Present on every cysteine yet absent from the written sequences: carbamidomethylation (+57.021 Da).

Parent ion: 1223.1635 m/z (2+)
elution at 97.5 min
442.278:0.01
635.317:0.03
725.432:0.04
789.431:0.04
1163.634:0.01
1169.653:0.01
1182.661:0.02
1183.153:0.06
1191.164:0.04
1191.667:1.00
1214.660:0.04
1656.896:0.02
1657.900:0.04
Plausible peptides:
1. RSVYEPLQTGLIAIDSM(+15.99)IPIGR [weak]
Fragment assignments:
m/z 442.278: y4
m/z 635.317: b5
m/z 725.432: y7-CH4SO
m/z 789.431: y7
m/z 1191.164: p-CH4SO 2+
m/z 1214.660: p-NH3 2+
m/z 1656.896: b15

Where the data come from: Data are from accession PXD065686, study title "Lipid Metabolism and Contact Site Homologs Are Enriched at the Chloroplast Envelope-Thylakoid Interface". Source species: Lathyrus oleraceus. The sample: material: chloroplast membrane fraction; extract: sucrose gradient membrane fraction, in-gel tryptic digest. Digestion was done with trypsin. Recorded on Orbitrap Eclipse.